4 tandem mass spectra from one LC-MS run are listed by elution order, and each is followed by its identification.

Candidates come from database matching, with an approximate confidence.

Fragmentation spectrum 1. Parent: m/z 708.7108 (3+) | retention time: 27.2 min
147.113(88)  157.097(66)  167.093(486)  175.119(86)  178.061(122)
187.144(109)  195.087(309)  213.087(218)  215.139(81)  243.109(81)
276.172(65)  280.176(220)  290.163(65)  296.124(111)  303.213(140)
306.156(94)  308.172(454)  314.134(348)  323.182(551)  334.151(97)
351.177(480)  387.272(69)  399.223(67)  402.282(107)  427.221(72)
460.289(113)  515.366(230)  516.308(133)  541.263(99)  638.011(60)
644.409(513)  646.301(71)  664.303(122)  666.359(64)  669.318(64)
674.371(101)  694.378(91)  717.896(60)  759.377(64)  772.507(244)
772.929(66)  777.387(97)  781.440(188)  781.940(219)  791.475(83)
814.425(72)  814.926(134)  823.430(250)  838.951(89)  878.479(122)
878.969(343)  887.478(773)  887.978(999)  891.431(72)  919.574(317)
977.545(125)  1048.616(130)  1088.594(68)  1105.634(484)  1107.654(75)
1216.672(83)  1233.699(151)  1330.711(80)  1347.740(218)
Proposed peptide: (+43.01)-LGHPDTLNQGEFKELVRK, confident
Fragment assignments: y15++ M+1 (887.978), y15++ (887.478), a3 (323.182), y5 (644.409), int. GH-CO (167.093), y9 (1105.634), b3 (351.177), int. PDT (314.134), y15-NH3++ (878.969), y7 (919.574), int. GH (195.087), y6 (772.507), y4 (515.366), y13++ M+1 (781.940), int. PD (213.087), y11 (1347.740), y13++ (781.440), y10 (1233.699), y2 (303.213), y8 (1048.616), b6 (664.303), y15-H2O++ (878.479), y7++ (460.289), int. PDT-H2O (296.124), int. TL-CO (187.144), y3 (402.282), y11++ (674.371), int. PDTLN (541.263), b7 (777.387), y14++ (838.951), y1 (147.113), y10-NH3 (1216.672), int. TL (215.139), int. NQ (243.109), y11-NH3 (1330.711), int. PDTL (427.221), b8 (891.431), b6-H2O (646.301), y13-NH3++ (772.929), b1 (157.097), int. FK (276.172), b7-H2O (759.377), int. PDTLNQ (669.318)

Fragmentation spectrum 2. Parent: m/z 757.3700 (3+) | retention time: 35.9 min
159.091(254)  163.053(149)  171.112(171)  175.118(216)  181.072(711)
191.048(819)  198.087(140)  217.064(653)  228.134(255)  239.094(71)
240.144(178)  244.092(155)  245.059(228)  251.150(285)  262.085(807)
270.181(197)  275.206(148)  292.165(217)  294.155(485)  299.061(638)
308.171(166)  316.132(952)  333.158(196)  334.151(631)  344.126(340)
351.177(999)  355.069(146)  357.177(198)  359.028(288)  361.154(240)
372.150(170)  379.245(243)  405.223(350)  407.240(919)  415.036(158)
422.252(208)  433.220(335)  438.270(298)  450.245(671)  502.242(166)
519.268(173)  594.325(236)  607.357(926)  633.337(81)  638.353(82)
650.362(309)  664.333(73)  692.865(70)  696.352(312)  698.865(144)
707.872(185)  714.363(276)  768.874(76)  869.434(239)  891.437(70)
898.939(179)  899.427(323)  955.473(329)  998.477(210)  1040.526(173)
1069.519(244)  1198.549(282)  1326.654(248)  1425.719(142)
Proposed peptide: (+43.01)-M(+15.99)AVLNEQVKEAEGSSAEYKK, confident
Fragment assignments: b1 (191.048), b2 (262.085), y17++ (955.473), y3 (438.270), y11 (1198.549), y12 (1326.654), y10 (1069.519), b3 (361.154), y8 (869.434), y9 (998.477), int. LNE (357.177), a3 (333.158), y16++ (898.939), y19++ (1040.526), int. NEQ (372.150), a1 (163.053), y2 (275.206), y13 (1425.719), b2-CH4SO (198.087), y5 (638.353), y14-NH3++ (768.874)

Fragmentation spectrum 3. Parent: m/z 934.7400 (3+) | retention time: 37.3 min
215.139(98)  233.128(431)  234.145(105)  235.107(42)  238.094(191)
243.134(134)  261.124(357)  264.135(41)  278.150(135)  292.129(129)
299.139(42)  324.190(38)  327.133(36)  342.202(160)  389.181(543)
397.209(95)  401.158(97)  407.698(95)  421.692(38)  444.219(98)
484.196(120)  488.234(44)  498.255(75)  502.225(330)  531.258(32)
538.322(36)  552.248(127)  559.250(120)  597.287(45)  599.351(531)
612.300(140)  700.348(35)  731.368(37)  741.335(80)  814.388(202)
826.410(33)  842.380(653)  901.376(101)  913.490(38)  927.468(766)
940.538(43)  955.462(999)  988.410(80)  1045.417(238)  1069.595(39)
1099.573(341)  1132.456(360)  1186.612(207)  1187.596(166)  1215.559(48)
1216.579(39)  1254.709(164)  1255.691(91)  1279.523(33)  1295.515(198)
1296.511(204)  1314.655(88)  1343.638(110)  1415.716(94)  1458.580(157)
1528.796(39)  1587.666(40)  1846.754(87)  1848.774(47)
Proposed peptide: TREDGPWIPYQYYSGSC(+57.02)ENTYSK as its M+1 isotope, fairly confident
Fragment assignments: b8 (955.462), a8 (927.468), b7 (842.380), int. PYQ (389.181), y10 (1132.456), b4 (502.225), y9 (1045.417), y11 M+1 (1296.511), a7 (814.388), y11 (1295.515), y12 (1458.580), y5 (612.300), int. PYQY (552.248), b5 (559.250), b11 (1343.638), y2 (234.145), y7 (901.376), y3 (397.209), y15 (1846.754), y6 (741.335), y8 (988.410), y4 (498.255), b7++ (421.692)

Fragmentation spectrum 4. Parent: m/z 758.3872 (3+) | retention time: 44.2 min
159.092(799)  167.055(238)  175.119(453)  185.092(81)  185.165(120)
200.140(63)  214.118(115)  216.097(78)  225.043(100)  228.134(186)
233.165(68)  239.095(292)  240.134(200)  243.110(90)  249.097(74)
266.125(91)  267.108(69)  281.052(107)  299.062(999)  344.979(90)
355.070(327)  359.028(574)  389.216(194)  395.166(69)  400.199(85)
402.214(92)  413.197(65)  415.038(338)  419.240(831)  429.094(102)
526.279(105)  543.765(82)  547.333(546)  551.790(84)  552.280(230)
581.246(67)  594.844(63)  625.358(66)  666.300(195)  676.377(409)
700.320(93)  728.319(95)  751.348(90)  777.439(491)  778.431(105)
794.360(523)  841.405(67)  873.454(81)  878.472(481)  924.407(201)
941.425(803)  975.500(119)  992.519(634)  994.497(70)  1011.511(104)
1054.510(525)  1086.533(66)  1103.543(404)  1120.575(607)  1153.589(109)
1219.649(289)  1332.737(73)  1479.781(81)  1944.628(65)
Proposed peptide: (+43.01)-GIWEHQFLVQNTTEKPFR, confident
Fragment assignments: y3 (419.240), b7 (941.425), imm. W (159.092), y8 (992.519), y9 (1120.575), y4 (547.333), b8 (1054.510), b6 (794.360), y7 (878.472), y1 (175.119), y5 (676.377), y9-NH3 (1103.543), y10 (1219.649), y9-NH3++ (552.280), b7-NH3 (924.407), b5 (666.300), y6++ (389.216), int. VQ (228.134), y8-NH3 (975.500), b2 (214.118), b9 (1153.589), int. HQFL (526.279), y3-NH3 (402.214), int. HQ (266.125), int. QN (243.110), b3 (400.199), y9-H2O++ (551.790), y12 (1479.781), int. NT (216.097), int. EH-H2O (249.097), y11 (1332.737), int. EHQ (395.166), int. EH (267.108), int. WEHQ (581.246), int. VQ-CO (200.140)

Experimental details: The biological material was derived from Homo sapiens. Cleavage enzyme: trypsin. The data were collected using HCD fragmentation.